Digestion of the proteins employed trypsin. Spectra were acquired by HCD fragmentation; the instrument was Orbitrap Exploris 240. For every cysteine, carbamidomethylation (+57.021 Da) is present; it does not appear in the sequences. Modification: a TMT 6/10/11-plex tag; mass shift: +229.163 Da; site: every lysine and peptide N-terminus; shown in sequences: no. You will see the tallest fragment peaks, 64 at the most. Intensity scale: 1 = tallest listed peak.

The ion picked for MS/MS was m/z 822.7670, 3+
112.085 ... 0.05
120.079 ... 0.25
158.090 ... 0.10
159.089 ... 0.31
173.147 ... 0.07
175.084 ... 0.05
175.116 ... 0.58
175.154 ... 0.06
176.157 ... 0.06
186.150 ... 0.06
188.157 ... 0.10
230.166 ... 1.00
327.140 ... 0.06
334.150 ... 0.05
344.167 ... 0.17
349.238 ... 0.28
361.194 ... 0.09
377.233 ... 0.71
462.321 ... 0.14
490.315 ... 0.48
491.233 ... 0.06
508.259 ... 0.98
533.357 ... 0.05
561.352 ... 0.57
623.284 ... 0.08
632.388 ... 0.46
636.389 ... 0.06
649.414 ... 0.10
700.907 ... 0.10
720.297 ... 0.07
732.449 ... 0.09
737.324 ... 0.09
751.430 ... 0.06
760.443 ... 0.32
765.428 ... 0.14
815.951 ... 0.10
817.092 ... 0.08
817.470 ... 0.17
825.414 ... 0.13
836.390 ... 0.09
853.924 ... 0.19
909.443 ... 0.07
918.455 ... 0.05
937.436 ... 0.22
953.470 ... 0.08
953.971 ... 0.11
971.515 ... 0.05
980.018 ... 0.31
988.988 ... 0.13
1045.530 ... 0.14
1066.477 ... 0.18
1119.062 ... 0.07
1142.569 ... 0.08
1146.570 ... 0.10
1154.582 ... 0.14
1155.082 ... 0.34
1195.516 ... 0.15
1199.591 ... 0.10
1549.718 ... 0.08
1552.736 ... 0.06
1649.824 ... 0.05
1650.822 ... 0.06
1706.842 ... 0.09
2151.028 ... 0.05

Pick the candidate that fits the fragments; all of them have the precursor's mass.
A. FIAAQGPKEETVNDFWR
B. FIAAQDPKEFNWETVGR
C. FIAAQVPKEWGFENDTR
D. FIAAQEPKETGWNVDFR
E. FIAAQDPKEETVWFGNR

Choice A (FIAAQGPKEETVNDFWR).

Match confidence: 99%
Identified fragments: 112.09 (imm. R-NH3), 120.08 (imm. F), 158.09 (y1-NH3), 159.09 (imm. W), 175.12 (y1), 230.17 (intact tag), 334.15 (int(FW)), 344.17 (y2-NH3), 349.24 (a1), 361.19 (y2), 377.23 (b1), 462.32 (a2), 490.32 (b2), 491.23 (y3-NH3), 508.26 (y3), 533.36 (a3), 561.35 (b3), 623.28 (y4), 632.39 (b4), 636.39 (b8^2), 700.91 (b9^2), 720.30 (y5-NH3), 732.45 (a5), 737.32 (y5), 760.44 (b5), 765.43 (b10^2), 815.95 (b11^2), 817.09 (precursor-NH3^3), 817.47 (b6), 825.41 (y11^2), 836.39 (y6), 853.92 (y12^2), 909.44 (y13-NH3^2), 937.44 (y7), 953.47 (y14^2), 953.97 (y14^2 isotope), 980.02 (b14^2), 988.99 (y15^2), 1045.53 (y16^2), 1066.48 (y8), 1195.52 (y9), 1649.82 (y11), 1650.82 (y11 isotope), 1706.84 (y12)